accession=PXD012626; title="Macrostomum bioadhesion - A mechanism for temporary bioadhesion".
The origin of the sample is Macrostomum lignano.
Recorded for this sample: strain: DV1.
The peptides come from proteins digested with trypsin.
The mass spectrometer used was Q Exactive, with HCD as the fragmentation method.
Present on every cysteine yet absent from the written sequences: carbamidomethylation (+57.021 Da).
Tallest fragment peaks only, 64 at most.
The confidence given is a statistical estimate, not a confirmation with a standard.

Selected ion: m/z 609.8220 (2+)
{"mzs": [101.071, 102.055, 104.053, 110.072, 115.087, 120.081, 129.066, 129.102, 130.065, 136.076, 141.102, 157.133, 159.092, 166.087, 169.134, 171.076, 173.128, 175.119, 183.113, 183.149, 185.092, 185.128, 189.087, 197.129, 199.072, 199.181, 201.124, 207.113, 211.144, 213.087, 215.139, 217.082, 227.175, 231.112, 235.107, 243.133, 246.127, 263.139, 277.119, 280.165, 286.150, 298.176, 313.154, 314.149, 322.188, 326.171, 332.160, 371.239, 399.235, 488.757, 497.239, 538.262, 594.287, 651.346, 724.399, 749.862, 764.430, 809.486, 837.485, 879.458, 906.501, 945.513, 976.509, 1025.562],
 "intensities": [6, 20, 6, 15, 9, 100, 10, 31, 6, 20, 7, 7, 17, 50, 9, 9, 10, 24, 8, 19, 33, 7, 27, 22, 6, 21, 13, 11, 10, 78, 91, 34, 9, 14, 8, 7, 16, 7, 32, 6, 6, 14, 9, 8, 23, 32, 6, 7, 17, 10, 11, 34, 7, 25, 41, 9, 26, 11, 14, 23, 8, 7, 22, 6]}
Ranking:
  EIPDLLSEFR, probability 99%
Calculated monoisotopic mass: 1217.6292 Da | Share of listed intensity explained: 36% | Backbone bonds with an ion: 7 of 9 | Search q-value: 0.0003 | Source protein: Uncharacterized protein (BOX15_Mlig028719g1, A0A267GZH4) | Protein's organism: Macrostomum lignano | Order not shown by the fragments: E1-I2, S7-E8
What each peak is:
102.06 → a1
120.08 → F immonium
175.12 → y1
215.14 → a2
243.13 → b2
322.19 → y2
326.17 → int. IPD
488.76 → y8^2
538.26 → y4
651.35 → y5
764.43 → y6
879.46 → y7
976.51 → y8